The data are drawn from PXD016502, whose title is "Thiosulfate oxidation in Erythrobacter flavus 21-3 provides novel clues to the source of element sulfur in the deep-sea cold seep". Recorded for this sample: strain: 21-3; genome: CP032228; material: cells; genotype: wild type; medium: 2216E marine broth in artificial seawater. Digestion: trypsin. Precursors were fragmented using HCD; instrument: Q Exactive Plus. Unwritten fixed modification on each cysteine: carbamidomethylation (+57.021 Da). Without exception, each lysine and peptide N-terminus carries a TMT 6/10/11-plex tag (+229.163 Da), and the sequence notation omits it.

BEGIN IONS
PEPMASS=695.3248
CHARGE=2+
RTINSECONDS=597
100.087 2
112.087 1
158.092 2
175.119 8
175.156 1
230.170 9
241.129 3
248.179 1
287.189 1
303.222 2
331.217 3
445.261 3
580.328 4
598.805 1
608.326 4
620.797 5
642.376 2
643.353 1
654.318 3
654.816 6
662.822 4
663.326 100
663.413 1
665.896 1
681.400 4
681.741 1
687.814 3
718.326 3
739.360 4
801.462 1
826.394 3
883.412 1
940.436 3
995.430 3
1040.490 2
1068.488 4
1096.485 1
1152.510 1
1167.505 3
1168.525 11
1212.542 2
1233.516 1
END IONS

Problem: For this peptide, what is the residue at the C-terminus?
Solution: R, arginine.

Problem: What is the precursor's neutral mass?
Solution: Using (m/z − 1.00728) × 2, the mass is 1388.635 Da.

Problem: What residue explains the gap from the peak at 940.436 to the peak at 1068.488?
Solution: Difference 128.052, in line with glutamine (Q) (residue mass 128.059).

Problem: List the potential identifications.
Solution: TNYMSGGQM[Oxidation]R, probability 99%

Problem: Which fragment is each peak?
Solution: 175.119 [y1 +R], 331.217 [b1 +T], 445.261 [b2 +N], 608.326 [b3 +Y], 739.360 [b4 +M], 826.394 [b5 +S], 883.412 [b6 +G], 940.436 [b7 +G], 1068.488 [b8 +Q], 158.092 [y1-17], 718.326 [y7-64], 995.430 [y9-64], 303.222 [a1], 580.328 [a3], 663.326 [prec-64^2], 112.087 [Imm-R-17], 230.170 [whole tag]